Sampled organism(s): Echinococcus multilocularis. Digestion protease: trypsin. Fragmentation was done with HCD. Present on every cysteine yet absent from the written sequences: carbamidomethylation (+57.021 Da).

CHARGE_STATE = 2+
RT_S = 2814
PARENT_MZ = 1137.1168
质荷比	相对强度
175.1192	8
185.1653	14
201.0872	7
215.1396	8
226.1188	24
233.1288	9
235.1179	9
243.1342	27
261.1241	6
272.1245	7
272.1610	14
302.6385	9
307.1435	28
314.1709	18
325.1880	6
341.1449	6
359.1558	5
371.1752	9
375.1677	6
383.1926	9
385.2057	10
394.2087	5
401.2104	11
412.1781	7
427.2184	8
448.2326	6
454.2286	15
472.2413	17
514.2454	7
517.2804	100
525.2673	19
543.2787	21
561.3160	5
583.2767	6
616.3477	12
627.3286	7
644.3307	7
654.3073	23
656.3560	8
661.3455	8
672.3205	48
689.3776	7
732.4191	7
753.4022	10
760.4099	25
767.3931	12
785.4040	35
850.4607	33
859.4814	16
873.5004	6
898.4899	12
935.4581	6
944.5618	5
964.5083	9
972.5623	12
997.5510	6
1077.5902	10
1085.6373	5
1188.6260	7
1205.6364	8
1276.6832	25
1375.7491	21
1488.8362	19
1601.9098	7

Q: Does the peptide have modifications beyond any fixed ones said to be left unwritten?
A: No.

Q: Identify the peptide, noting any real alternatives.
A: SALEAAEIIVAQINPHVPLCK
Confidence: very high

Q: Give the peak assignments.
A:
307.1435,y2
517.2804,y4
616.3477,y5
753.4022,y6
850.4607,y7
964.5083,y8
1077.5902,y9
1205.6364,y10
1276.6832,y11
1375.7491,y12
1488.8362,y13
1601.9098,y14
272.1610,b3
472.2413,b5
543.2787,b6
672.3205,b7
785.4040,b8
898.4899,b9
997.5510,b10
1188.6260,y10-NH3
383.1926,b4-H2O
454.2286,b5-H2O
525.2673,b6-H2O
654.3073,b7-H2O
767.3931,b8-H2O
201.0872,EA internal
215.1396,LE-CO internal
235.1179,PH internal
243.1342,LE internal
272.1245,EAA internal
314.1709,ALE internal
325.1880,INP internal
371.1752,PLC internal
385.2057,ALEA internal
448.2326,NPHV internal

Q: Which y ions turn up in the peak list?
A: y2, y4, y5, y6, y7, y8, y9, y10, y11, y12, y13 and y14.

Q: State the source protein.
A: Acetyl coenzyme A hydrolase transferase (EmuJ_001087900, A0A068YM40), residues 175 to 195.